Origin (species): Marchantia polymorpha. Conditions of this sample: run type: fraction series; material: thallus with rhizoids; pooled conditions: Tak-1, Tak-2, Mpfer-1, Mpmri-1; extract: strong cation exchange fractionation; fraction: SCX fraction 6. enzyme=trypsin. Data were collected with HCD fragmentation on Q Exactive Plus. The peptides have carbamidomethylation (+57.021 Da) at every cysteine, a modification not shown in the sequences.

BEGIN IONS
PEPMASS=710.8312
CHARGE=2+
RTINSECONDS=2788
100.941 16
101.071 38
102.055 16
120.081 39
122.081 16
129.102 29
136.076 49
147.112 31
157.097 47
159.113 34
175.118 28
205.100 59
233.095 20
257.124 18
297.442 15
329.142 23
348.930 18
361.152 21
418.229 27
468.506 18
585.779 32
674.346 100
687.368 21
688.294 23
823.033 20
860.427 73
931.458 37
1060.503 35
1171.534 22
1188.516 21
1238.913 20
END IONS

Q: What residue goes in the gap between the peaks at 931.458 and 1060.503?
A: The peaks are 129.045 apart, matching glutamate (E) with residue mass 129.043.

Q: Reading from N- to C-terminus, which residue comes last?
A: The residue is lysine (K).

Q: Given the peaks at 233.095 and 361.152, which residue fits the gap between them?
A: A residue mass of 128.059, that of glutamine (Q), matches the observed gap of 128.057.

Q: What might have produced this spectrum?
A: TMQEAWGAQAAEK
Match confidence: 99%
Other possibilities: none

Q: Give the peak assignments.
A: 674.346 [y(7)], 860.427 [y(8)], 205.100 [a(2)], 101.071 [imm Q], 931.458 [y(9)], 1060.503 [y(10)], 585.779 [y(11)-H2O^2+], 147.112 [y(1)], 129.102 [y(1)-H2O], 418.229 [y(4)], 1171.534 [y(11)-NH3], 361.152 [b(3)], 233.095 [b(2)], 257.124 [GAQ internal], 102.055 [imm E]

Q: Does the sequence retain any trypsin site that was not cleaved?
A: The peptide contains none.

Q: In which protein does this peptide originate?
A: tRNA ligase phosphodiesterase domain-containing protein (Mp_1g05970, A0AAF6AM02), residues 205 to 217 (shared; other genes: 1).

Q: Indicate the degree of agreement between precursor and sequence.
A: Calculated m/z: 710.8299; error: +1.8 ppm.

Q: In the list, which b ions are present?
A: b2 and b3.